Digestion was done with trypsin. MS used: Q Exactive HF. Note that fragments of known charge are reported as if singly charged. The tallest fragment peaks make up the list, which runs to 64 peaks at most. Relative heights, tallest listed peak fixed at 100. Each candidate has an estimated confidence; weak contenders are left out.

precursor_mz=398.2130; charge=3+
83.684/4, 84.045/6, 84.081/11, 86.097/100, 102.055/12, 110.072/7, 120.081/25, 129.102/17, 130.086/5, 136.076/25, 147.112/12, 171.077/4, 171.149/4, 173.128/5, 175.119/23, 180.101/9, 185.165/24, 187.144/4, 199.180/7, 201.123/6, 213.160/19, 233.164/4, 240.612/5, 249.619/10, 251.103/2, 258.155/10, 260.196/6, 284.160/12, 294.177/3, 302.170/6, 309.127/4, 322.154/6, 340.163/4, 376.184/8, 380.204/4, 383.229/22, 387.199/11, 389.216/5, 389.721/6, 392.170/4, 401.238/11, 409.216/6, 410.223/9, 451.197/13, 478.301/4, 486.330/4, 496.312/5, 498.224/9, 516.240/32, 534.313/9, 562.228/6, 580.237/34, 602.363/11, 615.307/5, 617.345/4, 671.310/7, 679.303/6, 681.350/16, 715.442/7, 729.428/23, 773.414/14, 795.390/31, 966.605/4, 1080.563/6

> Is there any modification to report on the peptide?
Yes: oxidation on M9.

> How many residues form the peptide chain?
It contains 10 residues.

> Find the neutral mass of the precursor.
Applying (m/z − 1.00728) × 3 yields 1191.617 Da.

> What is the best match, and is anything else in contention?
VISTLVEEM[Oxidation]R - 0.99

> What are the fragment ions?
84.045: E-H2O immonium, 86.097: L/I immonium, 102.055: E immonium, 175.119: y1, 185.165: a2, 213.160: b2, 258.155: y2-CH4SO, 284.160: internal-IST-H2O, 302.170: internal-IST, 322.154: y2, 340.163: y5(2+), 383.229: b4-H2O, 387.199: y3-CH4SO, 401.238: b4, 451.197: y3, 496.312: b5-H2O, 516.240: y4-CH4SO, 562.228: y4-H2O, 580.237: y4, 615.307: y5-CH4SO, 679.303: y5

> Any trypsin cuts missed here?
No missed sites.